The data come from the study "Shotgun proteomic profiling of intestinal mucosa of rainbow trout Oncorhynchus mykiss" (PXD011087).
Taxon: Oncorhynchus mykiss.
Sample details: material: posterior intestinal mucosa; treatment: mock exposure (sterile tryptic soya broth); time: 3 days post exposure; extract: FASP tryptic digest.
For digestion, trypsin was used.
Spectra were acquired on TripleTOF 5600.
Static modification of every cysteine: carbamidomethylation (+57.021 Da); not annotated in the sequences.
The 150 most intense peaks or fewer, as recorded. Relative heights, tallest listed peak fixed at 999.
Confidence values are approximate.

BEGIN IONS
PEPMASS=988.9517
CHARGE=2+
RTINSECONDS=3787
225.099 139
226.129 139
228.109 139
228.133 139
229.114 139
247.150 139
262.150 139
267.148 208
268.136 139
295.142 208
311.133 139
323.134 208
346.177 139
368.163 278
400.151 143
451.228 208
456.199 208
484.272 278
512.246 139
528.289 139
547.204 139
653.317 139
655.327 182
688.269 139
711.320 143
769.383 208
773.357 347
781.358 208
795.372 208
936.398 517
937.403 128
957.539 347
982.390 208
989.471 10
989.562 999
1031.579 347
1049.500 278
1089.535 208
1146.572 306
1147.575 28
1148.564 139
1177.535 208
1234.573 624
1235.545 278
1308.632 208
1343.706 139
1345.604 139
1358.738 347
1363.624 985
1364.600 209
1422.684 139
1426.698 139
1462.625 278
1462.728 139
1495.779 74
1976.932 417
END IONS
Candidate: GYFFVEGQLYCETHAR (confidence 0.99)
Mods: only the fixed ones
Calculated mass: 1975.8887 Da
Mass error: +0.1 ppm
Explained intensity: 28%
Backbone bonds with an ion: 8 of 15
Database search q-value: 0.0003
Residues whose order the peaks leave open: G1-F3, F4-V5, Y10-C11, T13-R16
Explained peaks: 368.163 [b3] | 484.272 [y4] | 936.398 [y7] | 937.403 [y7 M+1] | 1049.500 [y8] | 1177.535 [y9] | 1234.573 [y10] | 1345.604 [y11-H2O] | 1363.624 [y11] | 1364.600 [b11]